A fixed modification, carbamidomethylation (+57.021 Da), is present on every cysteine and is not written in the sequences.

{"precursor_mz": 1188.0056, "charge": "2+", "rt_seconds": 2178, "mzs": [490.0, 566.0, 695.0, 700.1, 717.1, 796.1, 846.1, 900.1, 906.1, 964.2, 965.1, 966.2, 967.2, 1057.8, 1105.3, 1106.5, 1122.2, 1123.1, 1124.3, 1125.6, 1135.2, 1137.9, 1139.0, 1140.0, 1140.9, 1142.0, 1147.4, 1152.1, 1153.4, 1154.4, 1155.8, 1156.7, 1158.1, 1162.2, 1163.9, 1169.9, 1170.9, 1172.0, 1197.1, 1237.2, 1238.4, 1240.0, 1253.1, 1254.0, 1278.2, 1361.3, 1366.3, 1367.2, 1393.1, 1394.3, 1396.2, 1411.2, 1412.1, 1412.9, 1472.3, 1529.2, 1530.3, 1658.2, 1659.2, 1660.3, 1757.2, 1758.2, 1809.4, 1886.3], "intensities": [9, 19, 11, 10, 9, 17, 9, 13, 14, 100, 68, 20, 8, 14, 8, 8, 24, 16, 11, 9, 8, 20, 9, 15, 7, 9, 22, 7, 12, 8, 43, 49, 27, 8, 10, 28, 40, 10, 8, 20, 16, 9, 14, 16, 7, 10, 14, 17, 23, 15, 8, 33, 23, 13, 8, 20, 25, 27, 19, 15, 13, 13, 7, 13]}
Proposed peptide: M[Oxidation]LNDGAVEYEDGTPATESQM[Oxidation]GK
Chance of being right: 99%
Mods: oxidation on M1 and oxidation on M20; Share of listed intensity explained: 45%; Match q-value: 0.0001; Neutral mass: 2373.997 Da; Residues the ladder does not order: M1-L2, N3-D4, G5-V7, G12-T13, P14-A15, S18-K22
Peak labels: 490.0 is b4, 566.0 is y5, 695.0 is y6, 700.1 is b7-NH3, 717.1 is b7, 796.1 is y7, 846.1 is b8, 964.2 is y9, 965.1 is y9 13C, 1057.8 is y20 2+, 1122.2 is y11, 1123.1 is y11 13C, 1237.2 is y12, 1253.1 is b11, 1366.3 is y13, 1393.1 is b13-H2O, 1411.2 is b13, 1412.1 is b13 13C, 1529.2 is y14, 1658.2 is y15, 1659.2 is y15 13C, 1809.4 is b17

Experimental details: Peptides were produced with trypsin as the protease. Peptides were fragmented with CID. The fragment scans are low resolution (about ±0.5 m/z).